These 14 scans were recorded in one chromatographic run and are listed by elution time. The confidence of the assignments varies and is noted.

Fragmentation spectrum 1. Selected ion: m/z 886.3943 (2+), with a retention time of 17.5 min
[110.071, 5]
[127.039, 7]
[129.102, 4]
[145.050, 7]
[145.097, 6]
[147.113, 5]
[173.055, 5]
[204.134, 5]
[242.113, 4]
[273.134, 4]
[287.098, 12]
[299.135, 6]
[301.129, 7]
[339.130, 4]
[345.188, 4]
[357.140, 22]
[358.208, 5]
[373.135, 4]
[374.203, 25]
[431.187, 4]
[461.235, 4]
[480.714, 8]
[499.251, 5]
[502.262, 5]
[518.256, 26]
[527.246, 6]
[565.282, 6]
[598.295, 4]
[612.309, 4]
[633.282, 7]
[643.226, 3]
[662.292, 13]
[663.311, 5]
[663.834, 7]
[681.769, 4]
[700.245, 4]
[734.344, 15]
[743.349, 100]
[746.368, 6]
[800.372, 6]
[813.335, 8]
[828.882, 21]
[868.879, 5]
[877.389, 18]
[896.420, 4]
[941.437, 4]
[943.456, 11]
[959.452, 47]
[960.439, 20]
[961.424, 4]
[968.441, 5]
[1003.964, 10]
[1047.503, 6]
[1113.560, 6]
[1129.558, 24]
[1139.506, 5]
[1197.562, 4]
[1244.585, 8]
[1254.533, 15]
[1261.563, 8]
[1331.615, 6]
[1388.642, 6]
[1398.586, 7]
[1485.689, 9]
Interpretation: DGNPGSDGLP(ox)GRDGSP(ox)GGK - 0.70
Fragment assignments: 743.349 y(16)^2+, 959.452 y(10), 518.256 y(6), 374.203 y(4), 1129.558 y(12), 357.140 int. PGSD, 828.882 y(18)^2+, 877.389 p-H2O^2+, 1254.533 b(13), 734.344 y(16)-H2O^2+, 287.098 b(3), 1485.689 y(16), 1244.585 y(13), 813.335 b(9), 633.282 y(7), 1398.586 b(15), 1388.642 y(15), 527.246 int. PGSDGL, 565.282 y(12)^2+, 800.372 y(17)^2+, 1331.615 y(14), 204.134 y(2), 147.113 y(1), 173.055 b(2), 1139.506 b(12), 242.113 int. PGS, 373.135 int. DGSP(ox), 941.437 y(10)-H2O, 129.102 y(1)-H2O, 700.245 b(8), 461.235 y(5), 643.226 b(7)

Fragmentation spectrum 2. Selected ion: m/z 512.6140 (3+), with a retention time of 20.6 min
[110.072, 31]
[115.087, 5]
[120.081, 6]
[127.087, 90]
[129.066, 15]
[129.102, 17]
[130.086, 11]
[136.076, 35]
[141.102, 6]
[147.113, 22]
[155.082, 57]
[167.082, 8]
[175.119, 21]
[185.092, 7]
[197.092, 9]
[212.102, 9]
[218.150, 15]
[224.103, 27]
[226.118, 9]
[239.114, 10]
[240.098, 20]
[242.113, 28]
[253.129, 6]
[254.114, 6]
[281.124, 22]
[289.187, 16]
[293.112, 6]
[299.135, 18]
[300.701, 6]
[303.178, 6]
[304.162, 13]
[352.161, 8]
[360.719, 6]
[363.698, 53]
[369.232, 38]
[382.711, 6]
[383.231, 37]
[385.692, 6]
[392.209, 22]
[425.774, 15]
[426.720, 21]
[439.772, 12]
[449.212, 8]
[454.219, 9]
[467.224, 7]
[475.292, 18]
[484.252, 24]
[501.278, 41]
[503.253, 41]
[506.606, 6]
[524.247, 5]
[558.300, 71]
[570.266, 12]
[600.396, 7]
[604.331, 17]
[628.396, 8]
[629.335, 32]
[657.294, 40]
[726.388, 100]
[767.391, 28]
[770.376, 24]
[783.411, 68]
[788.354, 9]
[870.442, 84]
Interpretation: RKPVFHLSHEER via the M+1 peak - 0.99
Formula: C68H107N23O18; Cleavages seen: 6 of 11; Order taken from the database: R1-F5, H9-E10
Fragment assignments: 657.294 y(5), 383.231 b(6)^2+, 110.072 Imm-H, 770.376 y(6), 175.119 y(1), 304.162 y(2), 570.266 y(4), 439.772 b(7)^2+, 454.219 y(7)^2+, 628.396 b(5), 600.396 a(5), 120.081 Imm-F, 506.606 p-NH3^3+, 385.692 y(6)^2+

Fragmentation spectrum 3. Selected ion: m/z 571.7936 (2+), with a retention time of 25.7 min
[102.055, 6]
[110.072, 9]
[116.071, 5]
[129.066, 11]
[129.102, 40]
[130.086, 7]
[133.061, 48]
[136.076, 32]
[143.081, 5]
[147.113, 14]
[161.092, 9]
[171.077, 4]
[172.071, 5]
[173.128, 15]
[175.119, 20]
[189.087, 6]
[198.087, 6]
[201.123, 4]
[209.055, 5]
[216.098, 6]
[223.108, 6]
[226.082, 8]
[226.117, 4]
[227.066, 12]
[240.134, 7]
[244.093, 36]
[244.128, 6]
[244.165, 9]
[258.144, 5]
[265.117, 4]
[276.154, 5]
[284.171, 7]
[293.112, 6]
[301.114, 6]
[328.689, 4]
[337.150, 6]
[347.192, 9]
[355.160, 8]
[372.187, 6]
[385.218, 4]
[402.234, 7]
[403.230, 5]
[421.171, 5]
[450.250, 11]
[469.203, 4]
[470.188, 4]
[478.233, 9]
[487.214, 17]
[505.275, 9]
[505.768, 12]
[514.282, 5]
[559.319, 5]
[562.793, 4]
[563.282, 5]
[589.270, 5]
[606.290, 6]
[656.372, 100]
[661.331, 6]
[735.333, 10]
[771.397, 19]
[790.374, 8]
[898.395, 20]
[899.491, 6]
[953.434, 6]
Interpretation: N(deam)QKDPGVLDR - 0.95; alternatively NQ(deam)KDPGVLDR - 0.05
Formula: C47H79N15O18; Mass error: -0.1 ppm; Cleavages seen: 7 of 9; Order taken from the database: G6-V7, L8-D9
Fragment assignments for the first candidate: 656.372 y(6), 244.093 b(2), 175.119 y(1), 771.397 y(7), 487.214 b(4), 505.768 y(9)-NH3^2+, 227.066 b(2)-NH3, 450.250 y(8)^2+, 505.275 y(9)-H2O^2+, 226.082 b(2)-H2O, 355.160 b(3)-NH3, 244.128 int. KD, 216.098 a(2), 899.491 y(8), 372.187 b(3), 563.282 p-NH3^2+, 514.282 y(9)^2+, 559.319 y(5), 403.230 y(3), 385.218 y(3)-H2O, 562.793 p-H2O^2+, 470.188 b(4)-NH3, 469.203 b(4)-H2O, 328.689 y(6)^2+

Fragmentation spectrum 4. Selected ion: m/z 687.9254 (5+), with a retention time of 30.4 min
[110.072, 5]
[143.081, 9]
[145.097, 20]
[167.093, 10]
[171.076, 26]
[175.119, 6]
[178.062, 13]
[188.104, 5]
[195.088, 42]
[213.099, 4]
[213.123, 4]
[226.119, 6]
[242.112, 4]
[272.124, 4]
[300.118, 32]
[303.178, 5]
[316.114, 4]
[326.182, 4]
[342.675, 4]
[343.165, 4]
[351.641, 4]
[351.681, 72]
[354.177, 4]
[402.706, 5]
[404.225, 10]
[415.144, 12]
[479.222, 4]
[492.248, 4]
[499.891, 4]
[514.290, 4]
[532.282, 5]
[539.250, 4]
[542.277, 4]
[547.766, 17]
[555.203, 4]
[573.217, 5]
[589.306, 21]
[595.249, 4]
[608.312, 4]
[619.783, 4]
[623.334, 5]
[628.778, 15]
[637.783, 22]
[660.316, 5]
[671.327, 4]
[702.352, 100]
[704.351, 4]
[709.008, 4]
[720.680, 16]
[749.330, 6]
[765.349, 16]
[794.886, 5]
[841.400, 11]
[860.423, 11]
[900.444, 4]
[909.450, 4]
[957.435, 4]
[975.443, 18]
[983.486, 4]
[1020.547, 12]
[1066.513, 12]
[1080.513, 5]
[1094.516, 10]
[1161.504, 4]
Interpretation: no peptide assigned

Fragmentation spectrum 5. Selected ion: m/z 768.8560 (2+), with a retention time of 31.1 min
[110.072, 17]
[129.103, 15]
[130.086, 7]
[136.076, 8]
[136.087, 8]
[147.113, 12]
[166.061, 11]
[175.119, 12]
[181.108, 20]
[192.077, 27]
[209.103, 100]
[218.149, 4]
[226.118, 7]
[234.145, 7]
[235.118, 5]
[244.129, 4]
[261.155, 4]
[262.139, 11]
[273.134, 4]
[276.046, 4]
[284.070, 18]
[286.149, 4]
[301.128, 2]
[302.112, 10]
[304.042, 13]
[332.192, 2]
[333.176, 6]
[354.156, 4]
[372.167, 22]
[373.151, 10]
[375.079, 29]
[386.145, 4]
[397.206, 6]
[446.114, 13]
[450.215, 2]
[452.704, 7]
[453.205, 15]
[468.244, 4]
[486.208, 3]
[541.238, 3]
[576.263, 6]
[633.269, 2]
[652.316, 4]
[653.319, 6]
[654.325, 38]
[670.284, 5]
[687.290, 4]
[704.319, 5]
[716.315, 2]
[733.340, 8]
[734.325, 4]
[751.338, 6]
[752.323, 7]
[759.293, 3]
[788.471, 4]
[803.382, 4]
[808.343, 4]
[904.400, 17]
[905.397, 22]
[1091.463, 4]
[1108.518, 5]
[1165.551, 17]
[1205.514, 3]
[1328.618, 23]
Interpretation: AHYGGFTVQNEAN(deam)K - 0.75; alternatively AHYGGFTVQN(deam)EANK - 0.25
Fragment assignments for the first candidate: 209.103 b(2), 1328.618 y(12), 372.167 b(3), 181.108 a(2), 110.072 Imm-H, 1165.551 y(11), 129.103 y(1)-H2O, 147.113 y(1), 262.139 y(2), 136.076 Imm-Y, 733.340 y(13)^2+, 130.086 y(1)-NH3, 333.176 y(3), 576.263 y(5), 704.319 y(6), 1108.518 y(10), 687.290 y(6)-NH3, 803.382 y(7), 734.325 b(7), 273.134 int. HY-CO, 354.156 b(3)-H2O, 244.129 y(2)-H2O, 486.208 b(5), 716.315 b(7)-H2O, 301.128 int. HY, 633.269 b(6)

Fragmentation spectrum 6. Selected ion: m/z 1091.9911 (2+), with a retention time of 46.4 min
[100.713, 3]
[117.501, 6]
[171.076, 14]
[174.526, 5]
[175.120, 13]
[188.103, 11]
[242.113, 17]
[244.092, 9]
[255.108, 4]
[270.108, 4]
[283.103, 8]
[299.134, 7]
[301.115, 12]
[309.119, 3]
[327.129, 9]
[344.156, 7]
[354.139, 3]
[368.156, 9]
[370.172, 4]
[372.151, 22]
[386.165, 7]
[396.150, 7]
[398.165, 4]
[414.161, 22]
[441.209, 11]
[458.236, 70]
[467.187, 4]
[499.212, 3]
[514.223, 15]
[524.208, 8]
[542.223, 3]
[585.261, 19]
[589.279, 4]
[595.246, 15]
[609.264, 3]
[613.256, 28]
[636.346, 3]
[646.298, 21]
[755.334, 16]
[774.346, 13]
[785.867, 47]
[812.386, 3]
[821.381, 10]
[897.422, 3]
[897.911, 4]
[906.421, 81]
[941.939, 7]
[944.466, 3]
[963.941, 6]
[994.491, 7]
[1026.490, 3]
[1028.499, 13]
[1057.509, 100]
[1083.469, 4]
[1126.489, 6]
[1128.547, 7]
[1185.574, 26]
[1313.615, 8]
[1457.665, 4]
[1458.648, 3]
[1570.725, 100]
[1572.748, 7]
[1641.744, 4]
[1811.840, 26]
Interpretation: GDAGAP(ox)GAP(ox)GSQGAP(ox)GLQGMPGER - 0.75
Fragment assignments: 1057.509 y(10), 1570.725 y(16), 906.421 y(19)^2+, 458.236 y(4), 785.867 y(16)^2+, 613.256 b(8), 1811.840 y(19), 1185.574 y(12), 372.151 b(5), 646.298 y(6), 585.261 a(8), 242.113 int. GAP(ox), 514.223 a(7), 595.246 b(8)-H2O, 171.076 int. P(ox)G, 175.120 y(1), 774.346 y(7), 301.115 b(4), 441.209 y(4)-NH3, 821.381 y(17)^2+, 244.092 b(3), 1313.615 y(13), 283.103 b(4)-H2O, 524.208 b(7)-H2O, 1128.547 y(11), 386.165 int. P(ox)GSQ, 344.156 y(3)-NH3, 941.939 y(20)^2+, 299.134 int. GAP(ox)G, 1126.489 b(14), 1083.469 p-NH3^2+, 370.172 int. QGAP(ox), 589.279 y(5), 1457.665 y(15), 1641.744 y(17), 897.911 y(19)-NH3^2+, 467.187 b(6)-H2O, 812.386 y(17)-H2O^2+, 897.422 y(19)-H2O^2+, 944.466 y(9), 499.212 int. P(ox)GAP(ox)GS, 354.139 b(5)-H2O, 542.223 b(7)

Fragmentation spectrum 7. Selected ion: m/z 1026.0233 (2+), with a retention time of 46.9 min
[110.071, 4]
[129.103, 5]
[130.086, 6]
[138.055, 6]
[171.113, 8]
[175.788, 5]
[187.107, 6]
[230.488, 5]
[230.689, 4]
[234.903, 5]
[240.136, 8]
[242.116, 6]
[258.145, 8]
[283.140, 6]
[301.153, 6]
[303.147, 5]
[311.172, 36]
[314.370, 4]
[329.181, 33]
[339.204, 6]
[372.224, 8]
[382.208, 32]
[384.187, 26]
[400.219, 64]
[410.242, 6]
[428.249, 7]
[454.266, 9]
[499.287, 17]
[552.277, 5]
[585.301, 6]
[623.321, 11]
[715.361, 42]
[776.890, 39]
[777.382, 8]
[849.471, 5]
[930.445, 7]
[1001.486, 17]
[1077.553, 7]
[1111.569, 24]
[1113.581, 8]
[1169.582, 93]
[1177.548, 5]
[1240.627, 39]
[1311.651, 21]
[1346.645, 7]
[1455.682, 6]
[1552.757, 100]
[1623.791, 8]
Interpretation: VAVSAAPGSAAPAAGSAPAAAEEK - 0.90
Formula: C87H143N25O32; Mass error: -0.5 ppm; Cleavages seen: 9 of 23; Order taken from the database: V1-A2, V3-A5, P7-S9, P12-A13, G15-A17, P18-K24
Fragment assignments: 1552.757 y(18), 1169.582 y(13), 715.361 y(7), 1240.627 y(14), 776.890 y(18)^2+, 311.172 int. AAPA, 329.181 int. AVSA, 384.187 int. PGSAA, 1311.651 y(15), 499.287 b(6), 1001.486 y(11), 171.113 b(2), 240.136 int. AAP, 258.145 y(2)-H2O, 1623.791 y(19), 428.249 b(5), 930.445 y(10), 339.204 b(4)-H2O, 187.107 int. VS, 130.086 y(1)-NH3, 410.242 b(5)-H2O, 129.103 y(1)-H2O

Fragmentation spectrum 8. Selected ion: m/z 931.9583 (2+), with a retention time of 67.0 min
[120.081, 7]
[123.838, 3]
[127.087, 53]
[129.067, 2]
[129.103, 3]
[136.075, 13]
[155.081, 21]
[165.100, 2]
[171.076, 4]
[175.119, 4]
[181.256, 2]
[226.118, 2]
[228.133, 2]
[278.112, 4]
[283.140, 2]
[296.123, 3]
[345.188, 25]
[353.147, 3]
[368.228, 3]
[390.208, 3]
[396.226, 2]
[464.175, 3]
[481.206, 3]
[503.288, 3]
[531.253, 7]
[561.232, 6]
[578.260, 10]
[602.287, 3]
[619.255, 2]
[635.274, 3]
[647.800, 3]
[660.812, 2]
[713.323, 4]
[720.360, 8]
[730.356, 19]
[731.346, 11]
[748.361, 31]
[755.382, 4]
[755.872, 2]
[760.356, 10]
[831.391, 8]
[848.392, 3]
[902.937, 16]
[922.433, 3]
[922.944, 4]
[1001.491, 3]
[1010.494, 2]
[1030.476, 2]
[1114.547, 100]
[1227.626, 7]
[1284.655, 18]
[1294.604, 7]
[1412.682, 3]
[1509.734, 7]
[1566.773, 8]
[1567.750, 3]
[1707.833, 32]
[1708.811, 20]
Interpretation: GPAIGGQWRGFWEASSR via the M+1 peak - 0.30
Fragment assignments: 127.087 a(2), 1707.833 y(15), 748.361 b(14)-H2O^2+, 155.081 b(2), 902.937 y(16)^2+, 120.081 Imm-F, 531.253 y(5)-H2O, 922.944 p-NH3^2+, 175.119 y(1), 368.228 a(5), 396.226 b(5), 226.118 b(3), 228.133 int. IGG

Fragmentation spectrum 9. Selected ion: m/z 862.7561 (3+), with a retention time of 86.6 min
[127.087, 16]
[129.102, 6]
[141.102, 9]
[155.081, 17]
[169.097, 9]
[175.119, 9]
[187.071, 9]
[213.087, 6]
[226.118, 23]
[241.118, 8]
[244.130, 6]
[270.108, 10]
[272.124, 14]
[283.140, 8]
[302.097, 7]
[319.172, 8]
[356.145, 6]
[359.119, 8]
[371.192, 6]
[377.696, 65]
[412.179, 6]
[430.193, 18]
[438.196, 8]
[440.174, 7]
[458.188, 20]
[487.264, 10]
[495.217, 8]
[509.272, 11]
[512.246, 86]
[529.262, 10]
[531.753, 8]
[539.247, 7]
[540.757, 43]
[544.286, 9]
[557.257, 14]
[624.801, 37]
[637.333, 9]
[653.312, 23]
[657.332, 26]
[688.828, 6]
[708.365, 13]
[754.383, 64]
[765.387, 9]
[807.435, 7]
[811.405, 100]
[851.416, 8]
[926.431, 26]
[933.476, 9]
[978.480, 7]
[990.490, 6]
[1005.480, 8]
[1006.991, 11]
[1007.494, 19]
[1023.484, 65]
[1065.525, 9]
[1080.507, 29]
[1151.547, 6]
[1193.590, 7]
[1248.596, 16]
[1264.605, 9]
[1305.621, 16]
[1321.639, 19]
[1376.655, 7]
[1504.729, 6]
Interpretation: PRLASAEM(ox)QGSELQVTMHDTRGR - 0.20; alternatively NMRRDPLHEELLGQGC(cam)VFQER via the M+2 peak - 0.15
Fragment assignments for the first candidate: 657.332 y(11)^2+, 708.365 b(7)-NH3, 529.262 b(10)^2+, 175.119 y(1), 765.387 y(13)^2+, 371.192 y(6)^2+

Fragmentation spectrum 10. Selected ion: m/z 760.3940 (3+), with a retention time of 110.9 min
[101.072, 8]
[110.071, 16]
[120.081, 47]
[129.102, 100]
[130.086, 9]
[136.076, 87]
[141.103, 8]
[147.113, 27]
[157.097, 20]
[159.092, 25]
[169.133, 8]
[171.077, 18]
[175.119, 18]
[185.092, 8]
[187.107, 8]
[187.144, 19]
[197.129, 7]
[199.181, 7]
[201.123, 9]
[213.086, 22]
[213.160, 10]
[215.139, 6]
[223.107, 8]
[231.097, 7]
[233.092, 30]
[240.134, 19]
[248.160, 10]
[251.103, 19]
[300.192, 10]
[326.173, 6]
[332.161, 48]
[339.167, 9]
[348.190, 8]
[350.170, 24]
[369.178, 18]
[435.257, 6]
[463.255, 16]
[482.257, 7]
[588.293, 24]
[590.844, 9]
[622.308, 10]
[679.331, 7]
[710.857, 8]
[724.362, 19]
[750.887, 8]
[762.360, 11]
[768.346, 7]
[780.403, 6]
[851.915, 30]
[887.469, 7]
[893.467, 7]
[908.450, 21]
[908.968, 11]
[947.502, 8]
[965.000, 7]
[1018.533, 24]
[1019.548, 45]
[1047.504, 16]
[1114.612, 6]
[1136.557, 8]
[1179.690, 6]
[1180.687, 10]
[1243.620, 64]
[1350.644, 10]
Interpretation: YSVLIMAEKPVGDLSSPNETK via the M+1 peak - 0.99
Formula: C100H164N24O34S; Cleavages seen: 11 of 20; Order taken from the database: Y1-S2, M6-A7, E8-K9, P10-V11, G12-L14, P17-E19
Fragment assignments: 129.102 y(1)-H2O, 136.076 Imm-Y, 1243.620 y(12), 332.161 b(3)-H2O, 233.092 b(2)-H2O, 851.915 y(16)^2+, 147.113 y(1), 1018.533 b(9)-NH3, 588.293 y(5), 350.170 b(3), 213.086 int. ET-H2O, 908.450 y(17)^2+, 157.097 int. VG, 251.103 b(2), 369.178 int. PVGD, 463.255 b(4), 1047.504 y(10), 762.360 y(7), 300.192 int. SVL, 213.160 int. VL, 248.160 y(2), 622.308 y(12)^2+, 130.086 y(1)-NH3, 201.123 int. LS, 187.107 int. SV, 223.107 a(2), 750.887 y(14)^2+, 185.092 int. SP, 169.133 int. PV-CO, 197.129 int. PV, 965.000 y(18)^2+, 231.097 int. ET, 482.257 int. PVGDL, 435.257 a(4), 1114.612 b(10)-H2O

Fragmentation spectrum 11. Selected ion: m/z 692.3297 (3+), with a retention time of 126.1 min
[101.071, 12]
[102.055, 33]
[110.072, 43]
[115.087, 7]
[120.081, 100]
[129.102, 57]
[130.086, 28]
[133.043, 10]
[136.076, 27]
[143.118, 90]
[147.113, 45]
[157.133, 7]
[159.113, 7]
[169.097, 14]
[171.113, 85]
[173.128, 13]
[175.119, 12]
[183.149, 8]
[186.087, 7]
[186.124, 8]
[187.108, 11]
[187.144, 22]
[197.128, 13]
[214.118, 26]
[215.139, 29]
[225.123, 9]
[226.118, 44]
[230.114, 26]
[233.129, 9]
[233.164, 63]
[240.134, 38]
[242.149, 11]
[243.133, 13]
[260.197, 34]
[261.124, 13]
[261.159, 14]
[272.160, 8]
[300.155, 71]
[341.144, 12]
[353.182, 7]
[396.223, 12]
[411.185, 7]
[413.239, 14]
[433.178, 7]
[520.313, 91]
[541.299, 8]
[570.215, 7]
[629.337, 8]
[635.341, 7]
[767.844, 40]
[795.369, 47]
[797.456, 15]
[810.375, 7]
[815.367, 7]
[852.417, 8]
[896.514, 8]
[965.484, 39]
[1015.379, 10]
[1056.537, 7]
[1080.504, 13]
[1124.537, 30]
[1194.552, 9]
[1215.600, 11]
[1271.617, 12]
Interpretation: GLELQPQDNN(deam)GLC(cam)DPYIK - 0.98
Formula: C89H139N23O32S; Mass error: -0.2 ppm; Cleavages seen: 12 of 17; Order taken from the database: G1-L2, P6-D8, G11-L12, P15-Y16
Fragment assignments: 520.313 y(4), 143.118 a(2), 171.113 b(2), 300.155 b(3), 129.102 y(1)-H2O, 795.369 y(6), 147.113 y(1), 226.118 int. QP, 767.844 y(13)^2+, 965.484 y(8), 260.197 y(2), 102.055 Imm-E, 215.139 int. LE-CO, 130.086 y(1)-NH3, 136.076 Imm-Y, 413.239 b(4), 1080.504 y(9), 243.133 int. LE, 261.124 int. PY, 101.071 Imm-Q, 341.144 int. PQD, 242.149 int. LQ, 133.043 Imm-C(cam), 225.123 int. LE-H2O, 233.129 int. PY-CO, 1194.552 y(10), 272.160 a(3), 541.299 b(5), 570.215 int. PQDNN(deam), 635.341 y(5)

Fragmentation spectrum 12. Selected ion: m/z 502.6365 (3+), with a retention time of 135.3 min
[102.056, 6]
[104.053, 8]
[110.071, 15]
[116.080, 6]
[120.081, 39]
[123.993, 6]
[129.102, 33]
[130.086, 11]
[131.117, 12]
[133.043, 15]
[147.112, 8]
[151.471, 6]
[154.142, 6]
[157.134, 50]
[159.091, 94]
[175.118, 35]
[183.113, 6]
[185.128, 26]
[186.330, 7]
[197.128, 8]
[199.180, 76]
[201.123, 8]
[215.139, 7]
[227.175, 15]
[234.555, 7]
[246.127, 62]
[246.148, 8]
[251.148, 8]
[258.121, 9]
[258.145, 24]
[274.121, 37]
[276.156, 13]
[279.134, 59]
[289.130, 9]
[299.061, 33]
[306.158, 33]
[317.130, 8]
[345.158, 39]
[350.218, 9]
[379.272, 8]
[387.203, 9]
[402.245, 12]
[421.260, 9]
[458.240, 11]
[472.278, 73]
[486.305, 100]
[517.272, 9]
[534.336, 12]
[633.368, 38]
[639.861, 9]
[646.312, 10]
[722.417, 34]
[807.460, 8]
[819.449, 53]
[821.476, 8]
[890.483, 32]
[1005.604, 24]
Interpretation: ILC(cam)LALVHLPVEK via the M+1 peak - 0.99
Formula: C70H121N17O17S; Cleavages seen: 8 of 12; Order taken from the database: A5-L6, H8-L9, P10-V11
Fragment assignments: 199.180 a(2), 472.278 y(4), 345.158 int. C(cam)LA, 722.417 y(6), 129.102 y(1)-H2O, 1005.604 y(9), 258.145 y(2)-H2O, 110.071 Imm-H, 227.175 b(2), 133.043 Imm-C(cam), 276.156 y(2), 402.245 y(7)-H2O^2+, 130.086 y(1)-NH3, 458.240 int. LC(cam)LA, 639.861 y(11)^2+, 387.203 b(3), 350.218 int. LVH, 147.112 y(1), 821.476 y(7), 102.056 Imm-E

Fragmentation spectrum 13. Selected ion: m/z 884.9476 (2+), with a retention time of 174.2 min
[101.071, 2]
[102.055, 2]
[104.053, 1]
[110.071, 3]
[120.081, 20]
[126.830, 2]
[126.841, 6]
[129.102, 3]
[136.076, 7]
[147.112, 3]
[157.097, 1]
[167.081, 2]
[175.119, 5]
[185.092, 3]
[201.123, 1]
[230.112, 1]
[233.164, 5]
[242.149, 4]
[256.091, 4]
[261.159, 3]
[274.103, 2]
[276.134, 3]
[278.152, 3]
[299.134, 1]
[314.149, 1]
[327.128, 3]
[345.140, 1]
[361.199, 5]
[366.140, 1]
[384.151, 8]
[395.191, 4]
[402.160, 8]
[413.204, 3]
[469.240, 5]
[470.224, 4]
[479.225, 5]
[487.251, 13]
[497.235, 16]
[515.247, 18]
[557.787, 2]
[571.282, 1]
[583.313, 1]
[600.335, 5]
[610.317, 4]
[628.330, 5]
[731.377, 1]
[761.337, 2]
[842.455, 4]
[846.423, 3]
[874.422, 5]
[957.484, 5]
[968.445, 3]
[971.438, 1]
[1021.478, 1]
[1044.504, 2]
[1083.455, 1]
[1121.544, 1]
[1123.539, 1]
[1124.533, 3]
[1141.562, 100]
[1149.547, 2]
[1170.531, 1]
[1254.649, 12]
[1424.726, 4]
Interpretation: N(deam)GTAGLIPSPELQEWR - 0.99
Formula: C78H121N21O26; Mass error: +0.8 ppm; Cleavages seen: 10 of 15; Order taken from the database: N1-T3, P10-E11, L12-E14
Fragment assignments: 1141.562 y(9), 515.247 b(6), 497.235 b(6)-H2O, 487.251 a(6), 1254.649 y(10), 402.160 b(5), 384.151 b(5)-H2O, 957.484 y(7), 600.335 a(7), 361.199 y(2), 628.330 b(7), 175.119 y(1), 610.317 b(7)-H2O, 256.091 b(3)-H2O, 1424.726 y(12), 242.149 int. LQ, 327.128 b(4)-H2O, 185.092 int. PS, 1124.533 y(9)-NH3, 274.103 b(3), 101.071 Imm-Q, 1044.504 y(8), 102.055 Imm-E, 167.081 int. PS-H2O, 1021.478 b(11)-NH3, 230.112 int. GTA, 345.140 b(4), 731.377 y(5), 571.282 y(9)^2+, 157.097 int. PS-CO, 1123.539 y(9)-H2O

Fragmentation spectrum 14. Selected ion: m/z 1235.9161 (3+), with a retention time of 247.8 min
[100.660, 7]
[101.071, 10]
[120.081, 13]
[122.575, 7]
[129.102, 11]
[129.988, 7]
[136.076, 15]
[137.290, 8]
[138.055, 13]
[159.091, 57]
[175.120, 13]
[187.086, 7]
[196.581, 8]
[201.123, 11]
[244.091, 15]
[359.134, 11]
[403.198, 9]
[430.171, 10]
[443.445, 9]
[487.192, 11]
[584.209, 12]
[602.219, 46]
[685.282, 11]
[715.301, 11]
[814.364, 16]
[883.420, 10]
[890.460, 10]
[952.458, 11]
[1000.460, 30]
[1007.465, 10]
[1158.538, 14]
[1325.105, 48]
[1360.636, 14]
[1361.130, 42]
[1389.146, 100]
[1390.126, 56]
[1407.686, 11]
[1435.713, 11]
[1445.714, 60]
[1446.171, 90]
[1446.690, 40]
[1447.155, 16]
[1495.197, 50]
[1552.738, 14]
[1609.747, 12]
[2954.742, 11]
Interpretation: DGWQDIVIGAPQYFDRDGEVGGAVYVYMNQQGR via the M+2 peak - 0.90
Formula: C164H239N45O52S; Cleavages seen: 10 of 32; Order taken from the database: D1-W3, P11-V24, Y25-G32
Fragment assignments: 1389.146 y(25)^2+, 159.091 Imm-W, 1495.197 y(27)^2+, 1325.105 y(23)^2+, 602.219 b(5), 1361.130 y(24)^2+ iso1, 814.364 b(7), 136.076 Imm-Y, 244.091 int. QD, 1158.538 y(9), 1360.636 y(24)^2+, 120.081 Imm-F, 175.120 y(1), 584.209 b(5)-H2O, 487.192 b(4), 715.301 b(6), 359.134 b(3), 430.171 int. WQD, 101.071 Imm-Q

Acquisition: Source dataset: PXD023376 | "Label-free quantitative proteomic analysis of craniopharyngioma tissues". Species of origin: Homo sapiens. Sample details: material: tumor tissue; clinical group: papillary craniopharyngioma. Digest: trypsin. Mass spectrometer: Q Exactive Plus. Fragmentation method: HCD.